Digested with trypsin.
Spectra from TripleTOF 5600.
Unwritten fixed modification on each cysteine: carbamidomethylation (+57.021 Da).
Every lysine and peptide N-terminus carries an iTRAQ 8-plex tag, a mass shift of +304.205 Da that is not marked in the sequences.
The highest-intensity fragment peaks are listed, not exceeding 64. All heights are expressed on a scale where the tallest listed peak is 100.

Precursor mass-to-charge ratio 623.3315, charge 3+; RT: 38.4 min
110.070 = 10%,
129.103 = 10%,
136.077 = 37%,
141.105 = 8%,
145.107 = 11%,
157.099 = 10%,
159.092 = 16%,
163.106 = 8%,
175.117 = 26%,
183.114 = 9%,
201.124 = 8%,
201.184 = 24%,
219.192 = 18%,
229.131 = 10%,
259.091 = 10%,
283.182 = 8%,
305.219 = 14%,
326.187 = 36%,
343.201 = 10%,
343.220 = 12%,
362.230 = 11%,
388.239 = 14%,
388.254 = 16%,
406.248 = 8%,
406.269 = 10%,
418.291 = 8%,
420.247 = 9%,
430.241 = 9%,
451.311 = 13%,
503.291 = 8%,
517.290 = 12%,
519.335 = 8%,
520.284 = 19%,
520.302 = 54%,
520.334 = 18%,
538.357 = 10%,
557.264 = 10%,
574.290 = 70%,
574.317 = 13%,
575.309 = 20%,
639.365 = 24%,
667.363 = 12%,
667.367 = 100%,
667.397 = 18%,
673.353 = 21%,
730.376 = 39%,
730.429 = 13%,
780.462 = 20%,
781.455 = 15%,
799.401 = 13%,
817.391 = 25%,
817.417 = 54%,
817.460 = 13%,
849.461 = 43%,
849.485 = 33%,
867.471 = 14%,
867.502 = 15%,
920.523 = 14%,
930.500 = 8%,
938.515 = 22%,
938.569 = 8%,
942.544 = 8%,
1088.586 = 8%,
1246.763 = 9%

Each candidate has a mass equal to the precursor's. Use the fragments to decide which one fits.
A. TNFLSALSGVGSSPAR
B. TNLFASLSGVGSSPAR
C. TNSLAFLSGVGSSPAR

A, sequence TNFLSALSGVGSSPAR. Matching b and y ions: 13 for A, 11 for B and 9 for C.

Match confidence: 0.99
Ions assigned: 175.12 (y1), 430.24 (y4), 574.29 (y6), 673.35 (y7), 730.38 (y8), 817.42 (y9), 930.50 (y10), 1088.59 (y12), 520.30 (b2), 667.37 (b3), 780.46 (b4), 867.50 (b5), 938.52 (b6), 229.13 (y2-17), 326.19 (y3-17), 557.26 (y6-17), 799.40 (y9-18), 849.49 (b5-18), 920.52 (b6-18), 639.37 (a3), 183.11 (int LS-18), 201.12 (int LS)